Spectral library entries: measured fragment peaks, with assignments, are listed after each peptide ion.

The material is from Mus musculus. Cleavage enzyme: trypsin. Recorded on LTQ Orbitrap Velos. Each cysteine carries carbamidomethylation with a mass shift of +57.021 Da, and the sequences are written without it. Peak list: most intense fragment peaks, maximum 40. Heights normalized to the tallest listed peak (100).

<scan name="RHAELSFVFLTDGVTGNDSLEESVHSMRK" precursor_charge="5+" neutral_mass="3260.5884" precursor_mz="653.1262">
<m_z>120.081 845.394 940.501 841.433 470.754 795.375 975.566 794.875 1087.567 544.291 412.214 658.348 651.363 421.219 521.287 737.382 836.887 694.365 844.445 973.486 1102.535 129.102 766.362 828.500 709.340 212.103 651.280 651.028 233.165 347.688 301.187 274.104 981.454 494.247 980.966 923.438 456.754 608.312 136.076 338.679</m_z>
<ab>100 90 82 72 61 58 50 50 37 36 34 31 30 27 26 26 25 24 24 23 22 22 21 20 19 18 17 17 17 17 16 16 16 16 16 16 15 15 15 15</ab>
<ann>"Imm-F" "y15(2+)" "b8" "b7" "b8(2+)" "y14(2+) iso1" "" "y14(2+)" "b9" "b9(2+)" "b7-18(2+)" "y5" "b11(2+)" "b7(2+)" "y4" "b13(2+)" "y15-17(2+)" "b6" "y7" "y8" "y9" "y1-18" "y13(2+)" "" "y12(2+)" "" "" "" "" "b6(2+)" "" "internal TDG" "" "b4" "y18(2+)" "y17(2+)" "" "y10(2+)" "" "b6-18(2+)"</ann>
</scan>
Chance of being right: 0.99